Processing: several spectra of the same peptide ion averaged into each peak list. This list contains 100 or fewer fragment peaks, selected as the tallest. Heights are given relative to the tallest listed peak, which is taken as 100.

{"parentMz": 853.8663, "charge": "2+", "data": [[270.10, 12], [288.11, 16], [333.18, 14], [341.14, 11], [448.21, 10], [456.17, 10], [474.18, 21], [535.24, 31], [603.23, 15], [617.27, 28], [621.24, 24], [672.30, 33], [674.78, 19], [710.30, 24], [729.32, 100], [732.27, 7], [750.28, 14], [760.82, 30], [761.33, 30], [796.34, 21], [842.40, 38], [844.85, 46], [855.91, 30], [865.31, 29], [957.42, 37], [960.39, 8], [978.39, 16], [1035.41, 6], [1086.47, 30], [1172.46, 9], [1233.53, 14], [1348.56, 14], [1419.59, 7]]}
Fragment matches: y3 (333.18), y4 (448.21), y5 (535.24), y6 (672.30), y7 (729.32), y8 (842.40), y9 (957.42), y10 (1086.47), y11 (1233.53), y11²⁺ (617.27), y12 (1348.56), y12²⁺ (674.78), y13 (1419.59), y13²⁺ (710.30), y14²⁺ (760.82), y15²⁺ (796.34), b3 (288.11), b5 (474.18), b6 (621.24), b7 (750.28), b8 (865.31), b9 (978.39), b10 (1035.41), b11 (1172.46), b3-H2O (270.10), b4-H2O (341.14), b5-H2O (456.17), b6-H2O (603.23), b7-H2O (732.27), b9-H2O (960.39), p-H2O²⁺ (844.85), y14²⁺ 13C (761.33)
Shortlist:
* DATADFEDIGHSDSAR [0.99]
Modified residues: none; Elemental formula: C69H103N21O30; Calculated monoisotopic mass: 1705.7180 Da; Share of listed intensity explained: 96%; Order taken from the database: S14-R16

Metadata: Source organism: Zea mays. Peptide fragmentation: CID.